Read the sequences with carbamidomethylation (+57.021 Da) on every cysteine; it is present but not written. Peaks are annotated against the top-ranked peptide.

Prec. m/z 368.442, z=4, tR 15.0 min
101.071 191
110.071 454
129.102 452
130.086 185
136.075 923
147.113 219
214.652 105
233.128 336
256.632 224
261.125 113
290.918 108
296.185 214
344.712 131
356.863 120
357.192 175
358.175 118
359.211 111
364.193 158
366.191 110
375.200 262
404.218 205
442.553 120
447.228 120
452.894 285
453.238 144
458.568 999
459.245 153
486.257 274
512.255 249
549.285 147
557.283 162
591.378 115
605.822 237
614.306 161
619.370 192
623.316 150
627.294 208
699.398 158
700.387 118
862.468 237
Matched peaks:
147.113: y1
375.200: y3
512.255: y4
256.632: y4++
627.294: y5
549.285: y9++
605.822: y10++
404.218: y10+++
458.568: y11+++
261.125: b2
366.191: b9+++
129.102: y1-H2O
130.086: y1-NH3
357.192: y3-H2O
358.175: y3-NH3
699.398: b6-NH3
233.128: a2
364.193: p-NH3++++
101.071: immonium Q
110.071: immonium H
136.075: immonium Y
What it could be:
1) PYLRSVQN(deam)HNNK: very likely, 90%
2) PYLRSVQ(deam)NHNNK: long shot, 5%
Localization is not certain.
PTMs: deamidation on N8
Bond coverage: 7 of 11
Source protein: Clathrin heavy chain 1 (CLTC, Q00610)
Organism: Homo sapiens
Order not fixed by the main ion series: R4-Q7

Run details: Material from Homo sapiens was analysed. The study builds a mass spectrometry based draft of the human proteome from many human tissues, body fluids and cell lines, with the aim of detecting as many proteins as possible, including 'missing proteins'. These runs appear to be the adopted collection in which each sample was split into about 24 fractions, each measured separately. Proteins were cut into peptides with trypsin. Peptide fragmentation: HCD.